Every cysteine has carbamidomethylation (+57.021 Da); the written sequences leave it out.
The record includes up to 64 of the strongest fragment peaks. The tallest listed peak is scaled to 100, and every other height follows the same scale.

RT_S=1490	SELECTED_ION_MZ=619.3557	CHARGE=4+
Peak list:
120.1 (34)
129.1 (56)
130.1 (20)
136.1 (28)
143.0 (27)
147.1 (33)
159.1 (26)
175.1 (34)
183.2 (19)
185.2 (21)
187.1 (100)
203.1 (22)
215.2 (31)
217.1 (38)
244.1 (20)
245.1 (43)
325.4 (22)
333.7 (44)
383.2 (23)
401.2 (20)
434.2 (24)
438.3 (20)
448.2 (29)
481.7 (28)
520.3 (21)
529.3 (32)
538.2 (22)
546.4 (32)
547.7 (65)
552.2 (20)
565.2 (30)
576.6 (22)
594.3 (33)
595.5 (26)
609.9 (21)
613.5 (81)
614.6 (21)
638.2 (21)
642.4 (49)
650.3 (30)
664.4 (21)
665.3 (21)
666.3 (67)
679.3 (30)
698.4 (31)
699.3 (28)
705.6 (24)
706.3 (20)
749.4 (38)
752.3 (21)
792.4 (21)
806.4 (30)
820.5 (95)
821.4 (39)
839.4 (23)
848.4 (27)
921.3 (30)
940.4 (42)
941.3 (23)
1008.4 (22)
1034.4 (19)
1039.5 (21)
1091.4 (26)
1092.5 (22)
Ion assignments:
- 129.1: y(1)-H2O
- 143.0: b(2)
- 147.1: y(1)
- 244.1: y(2)
- 520.3: y(10) 2+
- 594.3: y(5)
- 642.4: y(12) 2+
- 665.3: y(6)
- 679.3: b(7)
- 749.4: y(14) 2+
- 752.3: y(7)
- 792.4: b(8)
- 806.4: y(15) 2+
- 839.4: y(8)
- 940.4: y(9)
- 941.3: y(9) M+1
- 1039.5: y(10)
Interpretation: AAIVKPVIANDVMLVTSSAPRPPK 90%
Modifications: none | Chemical formula: C111H192N30O31S | Precursor error: -6.2 ppm | Intensity explained: 25% | Cleavages seen: 14 of 23 | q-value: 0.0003 | Precursor neutral mass: 2473.394 Da | Residues the ladder does not order: I3-V7, D11-V12, M13-L14, P20-P22

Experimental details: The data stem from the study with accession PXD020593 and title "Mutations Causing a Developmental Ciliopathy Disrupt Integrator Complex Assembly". Organisms in this study: Drosophila melanogaster and Homo sapiens. The sample: strain: S2. Protease used: trypsin. The measurements were made on Orbitrap Fusion. Fragment masses are of low resolution, good to about 0.5 m/z.